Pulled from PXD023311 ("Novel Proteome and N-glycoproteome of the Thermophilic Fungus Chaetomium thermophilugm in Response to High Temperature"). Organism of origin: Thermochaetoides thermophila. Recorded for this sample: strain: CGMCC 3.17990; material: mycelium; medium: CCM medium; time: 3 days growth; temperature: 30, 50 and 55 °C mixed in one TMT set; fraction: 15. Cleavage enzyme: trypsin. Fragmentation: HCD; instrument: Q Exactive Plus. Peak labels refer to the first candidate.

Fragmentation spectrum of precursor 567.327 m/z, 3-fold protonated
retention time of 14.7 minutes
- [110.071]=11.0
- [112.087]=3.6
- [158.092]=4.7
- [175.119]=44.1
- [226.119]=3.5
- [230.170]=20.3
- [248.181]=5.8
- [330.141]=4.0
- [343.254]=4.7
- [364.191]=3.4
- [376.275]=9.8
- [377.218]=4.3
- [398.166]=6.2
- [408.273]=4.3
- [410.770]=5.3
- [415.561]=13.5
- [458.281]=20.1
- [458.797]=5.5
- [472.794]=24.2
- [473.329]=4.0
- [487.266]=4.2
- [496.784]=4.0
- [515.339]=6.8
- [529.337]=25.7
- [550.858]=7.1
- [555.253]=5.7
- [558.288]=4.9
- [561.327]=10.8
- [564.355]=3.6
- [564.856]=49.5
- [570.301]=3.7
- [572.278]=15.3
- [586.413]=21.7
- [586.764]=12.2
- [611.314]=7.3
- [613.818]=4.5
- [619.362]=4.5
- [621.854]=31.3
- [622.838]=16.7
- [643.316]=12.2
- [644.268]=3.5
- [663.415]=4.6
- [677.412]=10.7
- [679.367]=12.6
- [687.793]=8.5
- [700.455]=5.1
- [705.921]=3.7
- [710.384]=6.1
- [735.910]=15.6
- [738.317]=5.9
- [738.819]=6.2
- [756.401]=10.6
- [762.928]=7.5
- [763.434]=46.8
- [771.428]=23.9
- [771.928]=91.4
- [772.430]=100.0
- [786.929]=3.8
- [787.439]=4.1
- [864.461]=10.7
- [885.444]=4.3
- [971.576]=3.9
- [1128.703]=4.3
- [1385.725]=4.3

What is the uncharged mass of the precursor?
1698.959 Da, from (m/z − 1.00728) × 3.

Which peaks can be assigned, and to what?
| m/z | ion |
|---|---|
| 175.119 | y1+ |
| 572.278 | y5+ |
| 643.316 | y6+ |
| 756.401 | y7+ |
| 885.444 | y8+ |
| 621.854 | y9++ |
| 679.367 | y10++ |
| 343.254 | b1+ |
| 458.281 | b2+ |
| 408.273 | b3++ |
| 472.794 | b4++ |
| 529.337 | b5++ |
| 1128.703 | b6+ |
| 564.856 | b6++ |
| 677.412 | b8++ |
| 705.921 | b9++ |
| 763.434 | b10++ |
| 158.092 | y1-NH3+ |
| 330.141 | y3-NH3+ |
| 555.253 | y5-NH3+ |
| 561.327 | precursor-H2O+++ |
| 226.119 | int PQ |
| 398.166 | int PQGD |
| 112.087 | imm R-NH3 |
| 230.170 | whole tag |

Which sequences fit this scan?
[TMT6plex]-LDK[TMT6plex]EIAPQGDR, 99%

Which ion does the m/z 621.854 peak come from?
m/z 621.854 is assigned as y9++, that is, the last 9 residues (KEIAPQGDR), charge 2+.

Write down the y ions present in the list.
y1, y5, y6, y7, y8, y9 and y10.

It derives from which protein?
Importin-95 (CTHT_0012280, G0S143, Chaetomium thermophilum), residues 592 to 602.